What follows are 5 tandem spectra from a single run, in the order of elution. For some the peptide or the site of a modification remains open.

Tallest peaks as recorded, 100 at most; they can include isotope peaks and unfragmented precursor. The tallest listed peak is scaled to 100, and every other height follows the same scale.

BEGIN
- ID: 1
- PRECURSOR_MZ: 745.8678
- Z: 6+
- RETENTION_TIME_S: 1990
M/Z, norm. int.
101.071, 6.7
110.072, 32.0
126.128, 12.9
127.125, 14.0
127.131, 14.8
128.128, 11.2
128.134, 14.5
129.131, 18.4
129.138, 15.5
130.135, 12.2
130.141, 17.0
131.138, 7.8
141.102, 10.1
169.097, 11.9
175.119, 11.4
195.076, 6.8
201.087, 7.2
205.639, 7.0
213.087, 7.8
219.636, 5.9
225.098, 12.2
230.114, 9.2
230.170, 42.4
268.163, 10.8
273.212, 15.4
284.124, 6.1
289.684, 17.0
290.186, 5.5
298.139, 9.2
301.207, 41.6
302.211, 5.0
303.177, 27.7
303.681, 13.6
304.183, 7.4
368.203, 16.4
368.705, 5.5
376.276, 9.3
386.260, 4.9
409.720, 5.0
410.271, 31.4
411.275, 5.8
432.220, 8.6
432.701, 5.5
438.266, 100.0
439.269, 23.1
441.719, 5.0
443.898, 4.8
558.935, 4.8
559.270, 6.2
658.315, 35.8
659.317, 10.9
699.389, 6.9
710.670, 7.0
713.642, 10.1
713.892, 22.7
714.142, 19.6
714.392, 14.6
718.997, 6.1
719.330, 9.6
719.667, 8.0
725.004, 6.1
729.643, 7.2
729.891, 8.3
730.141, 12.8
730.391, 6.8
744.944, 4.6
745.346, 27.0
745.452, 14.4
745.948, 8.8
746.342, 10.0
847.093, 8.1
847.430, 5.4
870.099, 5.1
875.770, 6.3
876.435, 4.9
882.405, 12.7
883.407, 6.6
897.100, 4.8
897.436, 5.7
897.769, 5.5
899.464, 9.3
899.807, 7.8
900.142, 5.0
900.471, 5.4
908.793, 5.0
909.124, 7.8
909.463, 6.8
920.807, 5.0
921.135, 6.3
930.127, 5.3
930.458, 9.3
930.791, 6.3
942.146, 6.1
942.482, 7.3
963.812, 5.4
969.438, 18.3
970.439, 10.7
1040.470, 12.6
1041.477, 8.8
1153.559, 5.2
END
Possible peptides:
  (+229.16)-AHPAEM(+15.99)PK(+229.16)EDSTTFANREDSVVAETQLASHSPEEQR with an M+1 precursor	strong
Modifications: a TMT 6/10/11-plex tag on the N-terminus, oxidation on M6 and a TMT 6/10/11-plex tag on K8; Share of listed intensity explained: 65%; Neutral mass: 4469.163 Da (M+1 peak); Stretches of unproven order: A4-E5, P7-S20, V22-Q26, H30-S31, P32-E33
Peaks accounted for: Q immonium = 101.071, H immonium = 110.072, tag reporter = 126.128, tag reporter = 127.125, tag reporter = 127.131, tag reporter = 128.128, tag reporter = 128.134, tag reporter = 129.131, tag reporter = 129.138, tag reporter = 130.135, tag reporter = 130.141, tag reporter = 131.138, internal-PA-CO = 141.102, internal-PA = 169.097, y_1 = 175.119, internal-AE = 201.087, b_2^2+ = 219.636, internal-SH = 225.098, internal-TQ = 230.114, intact tag = 230.170, b_3^2+ = 268.163, a_1 = 273.212, internal-PAE = 298.139, b_1 = 301.207, b_1 M+1 = 302.211, y_2 = 303.177, y_2 M+1 = 304.183, b_5^2+ = 368.203, b_5^2+ M+1 = 368.705, a_2 = 410.271, a_2 M+1 = 411.275, y_3 = 432.220, y_7-H2O^2+ = 432.701, b_2 = 438.266, b_2 M+1 = 439.269, b_6^2+ = 441.719, y_5 = 658.315, y_5 M+1 = 659.317, internal-PK(+229.16)ED = 699.389, y_7 = 882.405, y_7 M+1 = 883.407, b_20^3+ = 897.100, b_20^3+ M+1 = 897.436, b_20^3+ M+2 = 897.769, b_21^3+ = 930.127, b_21^3+ M+1 = 930.458, b_21^3+ M+2 = 930.791, y_8 = 969.438, y_8 M+1 = 970.439, y_9 = 1040.470, y_9 M+1 = 1041.477, y_10 = 1153.559

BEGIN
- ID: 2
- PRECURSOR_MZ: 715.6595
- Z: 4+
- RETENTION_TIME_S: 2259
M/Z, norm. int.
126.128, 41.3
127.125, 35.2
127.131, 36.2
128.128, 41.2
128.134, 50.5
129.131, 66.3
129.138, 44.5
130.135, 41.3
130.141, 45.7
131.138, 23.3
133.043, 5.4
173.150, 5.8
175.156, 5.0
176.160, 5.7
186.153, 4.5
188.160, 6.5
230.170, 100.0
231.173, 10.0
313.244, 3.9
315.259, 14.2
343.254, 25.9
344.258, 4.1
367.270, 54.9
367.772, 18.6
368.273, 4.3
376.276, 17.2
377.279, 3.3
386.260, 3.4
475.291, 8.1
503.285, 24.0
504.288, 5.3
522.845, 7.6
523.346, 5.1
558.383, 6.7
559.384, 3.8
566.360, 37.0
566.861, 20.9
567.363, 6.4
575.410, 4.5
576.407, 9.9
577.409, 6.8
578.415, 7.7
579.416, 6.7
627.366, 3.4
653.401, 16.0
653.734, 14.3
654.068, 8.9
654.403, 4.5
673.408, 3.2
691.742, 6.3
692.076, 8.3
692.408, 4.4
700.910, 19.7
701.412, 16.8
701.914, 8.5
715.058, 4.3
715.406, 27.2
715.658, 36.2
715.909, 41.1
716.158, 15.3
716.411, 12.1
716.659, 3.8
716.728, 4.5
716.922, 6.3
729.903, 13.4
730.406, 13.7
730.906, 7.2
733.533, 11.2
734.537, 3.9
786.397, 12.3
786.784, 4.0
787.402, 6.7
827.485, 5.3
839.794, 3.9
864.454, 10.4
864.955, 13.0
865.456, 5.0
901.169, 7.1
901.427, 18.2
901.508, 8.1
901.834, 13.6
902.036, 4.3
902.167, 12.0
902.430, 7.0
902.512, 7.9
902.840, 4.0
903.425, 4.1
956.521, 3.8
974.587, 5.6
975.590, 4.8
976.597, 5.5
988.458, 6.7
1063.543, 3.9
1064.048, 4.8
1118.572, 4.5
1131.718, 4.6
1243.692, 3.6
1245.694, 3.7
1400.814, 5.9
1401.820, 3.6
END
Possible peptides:
  (+229.16)-LC(+57.02)PADDSIK(+229.16)PGDSPVDK(+229.16)K(+229.16) with an M+1 precursor	very strong
Modifications: a TMT 6/10/11-plex tag on the N-terminus, carbamidomethylation on C2, a TMT 6/10/11-plex tag on K9, a TMT 6/10/11-plex tag on K17 and a TMT 6/10/11-plex tag on K18; Share of listed intensity explained: 85%; Neutral mass: 2858.609 Da (M+1 peak); Stretches of unproven order: P3-D5, I8-K9, P10-D12, P14-D16
Peaks accounted for: tag reporter = 126.128, tag reporter = 127.125, tag reporter = 127.131, tag reporter = 128.128, tag reporter = 128.134, tag reporter = 129.131, tag reporter = 129.138, tag reporter = 130.135, tag reporter = 130.141, tag reporter = 131.138, C(cam) immonium = 133.043, intact tag = 230.170, intact tag M+1 = 231.173, a_1 = 315.259, b_1 = 343.254, b_1 M+1 = 344.258, y_2^2+ = 367.270, y_2^2+ M+1 = 367.772, y_2^2+ M+2 = 368.273, y_1 = 376.276, y_1 M+1 = 377.279, a_2 = 475.291, b_2 = 503.285, b_2 M+1 = 504.288, y_5^2+ = 522.845, y_5^2+ M+1 = 523.346, internal-SIK(+229.16) = 558.383, internal-SIK(+229.16) M+1 = 559.384, y_6^2+ = 566.360, y_6^2+ M+1 = 566.861, y_6^2+ M+2 = 567.363, internal-K(+229.16)PGD = 627.366, y_12^3+ = 653.401, y_12^3+ M+1 = 653.734, y_12^3+ M+2 = 654.068, y_12^3+ M+3 = 654.403, internal-DSIK(+229.16) = 673.408, y_13^3+ = 691.742, y_13^3+ M+1 = 692.076, y_13^3+ M+2 = 692.408, y_9^2+ = 700.910, y_9^2+ M+1 = 701.412, y_9^2+ M+2 = 701.914, parent^4+ = 715.406, parent^4+ M+1 = 715.658, parent^4+ M+2 = 715.909, parent^4+ M+3 = 716.158, b_9^2+ = 729.903, b_9^2+ M+1 = 730.406, b_9^2+ M+2 = 730.906, y_2 = 733.533, y_2 M+1 = 734.537, b_5 = 786.397, b_5 M+1 = 787.402, b_12^2+ = 864.454, b_12^2+ M+1 = 864.955, b_12^2+ M+2 = 865.456, b_6 = 901.427, b_7 = 988.458, b_16^2+ = 1063.543, b_16^2+ M+1 = 1064.048, y_6 = 1131.718, y_9 = 1400.814, y_9 M+1 = 1401.820

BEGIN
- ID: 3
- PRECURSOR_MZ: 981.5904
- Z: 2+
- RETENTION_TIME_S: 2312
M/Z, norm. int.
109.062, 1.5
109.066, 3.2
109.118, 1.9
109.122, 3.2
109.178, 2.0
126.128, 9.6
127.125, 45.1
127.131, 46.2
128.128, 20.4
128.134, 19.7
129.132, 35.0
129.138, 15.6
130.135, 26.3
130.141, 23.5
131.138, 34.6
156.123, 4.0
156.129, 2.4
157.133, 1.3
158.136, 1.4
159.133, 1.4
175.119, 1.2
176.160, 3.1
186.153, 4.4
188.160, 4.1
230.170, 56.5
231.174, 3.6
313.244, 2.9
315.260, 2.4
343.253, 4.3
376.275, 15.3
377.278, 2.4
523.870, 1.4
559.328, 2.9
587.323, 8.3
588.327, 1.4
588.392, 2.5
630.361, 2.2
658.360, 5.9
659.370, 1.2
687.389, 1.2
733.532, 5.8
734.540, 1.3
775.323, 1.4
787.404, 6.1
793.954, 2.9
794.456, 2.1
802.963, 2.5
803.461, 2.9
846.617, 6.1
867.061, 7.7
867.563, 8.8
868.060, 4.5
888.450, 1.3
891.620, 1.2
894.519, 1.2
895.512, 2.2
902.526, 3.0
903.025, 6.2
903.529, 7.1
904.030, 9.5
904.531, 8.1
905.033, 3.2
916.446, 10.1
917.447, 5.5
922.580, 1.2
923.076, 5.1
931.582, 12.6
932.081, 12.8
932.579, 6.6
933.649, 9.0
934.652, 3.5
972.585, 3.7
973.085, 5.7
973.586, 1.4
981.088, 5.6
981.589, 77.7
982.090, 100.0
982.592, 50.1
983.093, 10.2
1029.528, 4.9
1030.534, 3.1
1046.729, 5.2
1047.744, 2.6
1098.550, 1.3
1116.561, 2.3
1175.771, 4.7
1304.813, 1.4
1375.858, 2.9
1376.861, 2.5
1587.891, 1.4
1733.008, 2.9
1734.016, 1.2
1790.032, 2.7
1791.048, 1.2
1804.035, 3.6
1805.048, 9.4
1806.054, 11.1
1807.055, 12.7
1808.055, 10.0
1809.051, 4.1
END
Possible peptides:
  (+229.16)-EK(+100.02)AEELSLK(+229.16)K(+229.16)	strong
Modifications: a TMT 6/10/11-plex tag on the N-terminus, succinylation on K2, a TMT 6/10/11-plex tag on K9 and a TMT 6/10/11-plex tag on K10; Share of listed intensity explained: 76%; Neutral mass: 1961.166 Da; Stretches of unproven order: E1-K2
Peaks accounted for: tag reporter = 126.128, tag reporter = 127.125, tag reporter = 127.131, tag reporter = 128.128, tag reporter = 128.134, tag reporter = 129.132, tag reporter = 129.138, tag reporter = 130.135, tag reporter = 130.141, tag reporter = 131.138, intact tag = 230.170, intact tag M+1 = 231.174, y_1 = 376.275, y_1 M+1 = 377.278, y_5^2+ = 523.870, a_2 = 559.328, b_2 = 587.323, b_2 M+1 = 588.327, y_6^2+ = 588.392, a_3 = 630.361, b_3 = 658.360, y_2 = 733.532, y_2 M+1 = 734.540, b_4 = 787.404, b_9^2+ = 793.954, b_9^2+ M+1 = 794.456, y_3 = 846.617, a_5 = 888.450, b_5 = 916.446, b_5 M+1 = 917.447, y_4 = 933.649, y_4 M+1 = 934.652, parent-H2O^2+ = 972.585, parent-NH3^2+ = 973.085, parent-NH3^2+ M+1 = 973.586, parent^2+ = 981.589, parent^2+ M+1 = 982.090, parent^2+ M+2 = 982.592, parent^2+ M+3 = 983.093, b_6 = 1029.528, b_6 M+1 = 1030.534, y_5 = 1046.729, b_7-H2O = 1098.550, b_7 = 1116.561, y_6 = 1175.771, y_7 = 1304.813, y_8 = 1375.858, y_8 M+1 = 1376.861

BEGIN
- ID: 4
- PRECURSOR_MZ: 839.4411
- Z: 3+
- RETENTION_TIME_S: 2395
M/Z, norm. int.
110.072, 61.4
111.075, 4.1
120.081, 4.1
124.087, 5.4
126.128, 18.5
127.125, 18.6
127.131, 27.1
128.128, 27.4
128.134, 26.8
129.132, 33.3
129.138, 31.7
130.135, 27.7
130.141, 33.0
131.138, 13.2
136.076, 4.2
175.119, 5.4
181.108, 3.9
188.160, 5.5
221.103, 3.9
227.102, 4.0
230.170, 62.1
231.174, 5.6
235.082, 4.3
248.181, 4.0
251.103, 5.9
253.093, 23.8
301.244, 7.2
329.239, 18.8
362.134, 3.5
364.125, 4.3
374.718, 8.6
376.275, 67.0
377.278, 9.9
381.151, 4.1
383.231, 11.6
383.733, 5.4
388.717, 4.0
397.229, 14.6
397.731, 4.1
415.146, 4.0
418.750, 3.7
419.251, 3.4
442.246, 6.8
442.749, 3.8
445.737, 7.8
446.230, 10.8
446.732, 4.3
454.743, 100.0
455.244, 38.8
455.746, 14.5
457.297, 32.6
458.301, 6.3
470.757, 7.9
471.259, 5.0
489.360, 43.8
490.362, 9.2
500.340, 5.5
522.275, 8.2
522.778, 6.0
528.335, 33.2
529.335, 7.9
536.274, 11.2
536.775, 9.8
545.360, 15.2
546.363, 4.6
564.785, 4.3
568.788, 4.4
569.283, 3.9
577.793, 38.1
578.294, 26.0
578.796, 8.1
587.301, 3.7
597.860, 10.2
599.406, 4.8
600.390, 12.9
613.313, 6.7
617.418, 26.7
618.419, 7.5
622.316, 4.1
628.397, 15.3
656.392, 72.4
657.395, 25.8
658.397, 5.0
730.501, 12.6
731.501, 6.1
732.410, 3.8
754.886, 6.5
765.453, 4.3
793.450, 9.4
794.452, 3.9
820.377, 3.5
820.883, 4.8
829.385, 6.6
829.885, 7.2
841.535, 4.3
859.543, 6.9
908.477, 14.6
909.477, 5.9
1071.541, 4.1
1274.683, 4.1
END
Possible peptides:
  (+229.16)-VQAQHDYTATD(-18.01)TDELQLK(+229.16)	very weak
  (+229.16)-VQAQHDYTATDTD(-18.01)ELQLK(+229.16)	very weak
  (+229.16)-VQAQHDYTAT(-18.01)DTDELQLK(+229.16)	very weak
Neutral mass: 2515.301 Da
Peaks accounted for (top candidate): H immonium = 110.072, H immonium M+1 = 111.075, tag reporter = 126.128, tag reporter = 127.125, tag reporter = 127.131, tag reporter = 128.128, tag reporter = 128.134, tag reporter = 129.132, tag reporter = 129.138, tag reporter = 130.135, tag reporter = 130.141, tag reporter = 131.138, Y immonium = 136.076, intact tag = 230.170, intact tag M+1 = 231.174, internal-HD = 253.093, a_1 = 301.244, b_1 = 329.239, y_1 = 376.275, y_1 M+1 = 377.278, internal-QHD = 381.151, b_5-NH3^2+ = 388.717, b_5^2+ = 397.229, b_5^2+ M+1 = 397.731, internal-TD(-18.01)TD = 415.146, b_6-H2O^2+ = 445.737, b_6-NH3^2+ = 446.230, b_6-NH3^2+ M+1 = 446.732, b_6^2+ = 454.743, b_6^2+ M+1 = 455.244, b_6^2+ M+2 = 455.746, b_2 = 457.297, b_2 M+1 = 458.301, y_2 = 489.360, y_2 M+1 = 490.362, a_3 = 500.340, b_3 = 528.335, b_3 M+1 = 529.335, b_7^2+ = 536.274, b_7^2+ M+1 = 536.775, b_8-H2O^2+ = 577.793, b_8-H2O^2+ M+1 = 578.294, b_8-H2O^2+ M+2 = 578.796, y_3-H2O = 599.406, y_3-NH3 = 600.390, b_9-H2O^2+ = 613.313, y_3 = 617.418, y_3 M+1 = 618.419, b_9^2+ = 622.316, a_4 = 628.397, b_4 = 656.392, b_4 M+1 = 657.395, b_4 M+2 = 658.397, y_4 = 730.501, y_4 M+1 = 731.501, a_5 = 765.453, b_5 = 793.450, b_5 M+1 = 794.452, b_13-H2O^2+ = 820.377, b_13-H2O^2+ M+1 = 820.883, b_13^2+ = 829.385, b_13^2+ M+1 = 829.885, y_5-H2O = 841.535, y_5 = 859.543, b_6 = 908.477, b_6 M+1 = 909.477, b_7 = 1071.541

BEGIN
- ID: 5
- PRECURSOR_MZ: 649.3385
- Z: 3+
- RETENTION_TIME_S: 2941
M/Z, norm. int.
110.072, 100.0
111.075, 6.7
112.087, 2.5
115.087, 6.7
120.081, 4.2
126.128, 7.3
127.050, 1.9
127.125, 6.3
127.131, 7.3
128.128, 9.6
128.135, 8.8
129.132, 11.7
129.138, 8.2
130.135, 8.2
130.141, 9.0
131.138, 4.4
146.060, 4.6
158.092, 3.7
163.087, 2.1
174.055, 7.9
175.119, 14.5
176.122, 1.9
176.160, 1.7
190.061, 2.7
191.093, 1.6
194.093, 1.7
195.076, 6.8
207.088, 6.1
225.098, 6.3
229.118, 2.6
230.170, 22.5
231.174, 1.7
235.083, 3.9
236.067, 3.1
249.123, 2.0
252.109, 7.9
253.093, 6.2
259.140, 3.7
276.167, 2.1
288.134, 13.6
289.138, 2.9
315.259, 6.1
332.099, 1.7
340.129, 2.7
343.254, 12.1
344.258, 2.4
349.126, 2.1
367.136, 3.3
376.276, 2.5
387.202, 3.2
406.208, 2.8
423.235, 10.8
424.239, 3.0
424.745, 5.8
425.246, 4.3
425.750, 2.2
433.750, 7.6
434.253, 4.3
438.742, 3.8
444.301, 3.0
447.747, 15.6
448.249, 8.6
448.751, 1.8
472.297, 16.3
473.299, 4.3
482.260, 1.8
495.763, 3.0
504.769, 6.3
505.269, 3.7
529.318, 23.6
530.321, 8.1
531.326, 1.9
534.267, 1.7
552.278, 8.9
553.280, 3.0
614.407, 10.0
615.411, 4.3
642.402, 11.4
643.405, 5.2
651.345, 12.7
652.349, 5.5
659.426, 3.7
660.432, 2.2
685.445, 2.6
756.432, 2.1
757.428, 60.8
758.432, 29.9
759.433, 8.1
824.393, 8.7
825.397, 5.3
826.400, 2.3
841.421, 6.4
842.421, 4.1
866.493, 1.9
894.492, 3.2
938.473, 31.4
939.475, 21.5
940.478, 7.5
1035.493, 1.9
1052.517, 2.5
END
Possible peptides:
  (+229.16)-LEGIDHNPW(+3.99)VEFTR	strong
Modifications: a TMT 6/10/11-plex tag on the N-terminus and oxidation to kynurenine on W9; Share of listed intensity explained: 88%; Neutral mass: 1944.994 Da; Stretches of unproven order: none
Peaks accounted for: H immonium = 110.072, H immonium M+1 = 111.075, R-NH3 immonium = 112.087, F immonium = 120.081, tag reporter = 126.128, tag reporter = 127.125, tag reporter = 127.131, tag reporter = 128.128, tag reporter = 128.135, tag reporter = 129.132, tag reporter = 129.138, tag reporter = 130.135, tag reporter = 130.141, tag reporter = 131.138, y_1-NH3 = 158.092, y_1 = 175.119, y_1 M+1 = 176.122, internal-DH-CO = 225.098, internal-ID = 229.118, intact tag = 230.170, intact tag M+1 = 231.174, internal-FT = 249.123, internal-HN = 252.109, internal-DH = 253.093, y_2-NH3 = 259.140, y_2 = 276.167, internal-PW(+3.99) = 288.134, internal-PW(+3.99) M+1 = 289.138, a_1 = 315.259, b_1 = 343.254, b_1 M+1 = 344.258, internal-DHN = 367.136, internal-PW(+3.99)V = 387.202, y_3-NH3 = 406.208, y_3 = 423.235, y_3 M+1 = 424.239, b_6-H2O^2+ = 438.742, a_2 = 444.301, b_6^2+ = 447.747, b_6^2+ M+1 = 448.249, b_6^2+ M+2 = 448.751, b_2 = 472.297, b_2 M+1 = 473.299, b_7-H2O^2+ = 495.763, b_7^2+ = 504.769, b_7^2+ M+1 = 505.269, b_3 = 529.318, b_3 M+1 = 530.321, b_3 M+2 = 531.326, y_4-H2O = 534.267, y_4 = 552.278, y_4 M+1 = 553.280, a_4 = 614.407, a_4 M+1 = 615.411, b_4 = 642.402, b_4 M+1 = 643.405, y_5 = 651.345, y_5 M+1 = 652.349, b_5 = 757.428, b_5 M+1 = 758.432, b_5 M+2 = 759.433, y_6-NH3 = 824.393, y_6-NH3 M+1 = 825.397, y_6-NH3 M+2 = 826.400, y_6 = 841.421, y_6 M+1 = 842.421, a_6 = 866.493, b_6 = 894.492, y_7 = 938.473, y_7 M+1 = 939.475, y_7 M+2 = 940.478, y_8-NH3 = 1035.493, y_8 = 1052.517

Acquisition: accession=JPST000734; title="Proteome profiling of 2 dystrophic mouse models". Material from Mus musculus was analysed. Conditions of this sample: strain: C57BL/6 background; material: tibialis anterior muscle; health: mixed: healthy and Duchenne muscular dystrophy models; multiplexed genotypes: wild type, mdx, mdx52 (3 mice each); fraction: IEF fraction 52. Protease for the digest: trypsin. The instrument was Q Exactive, and the fragmentation method was HCD.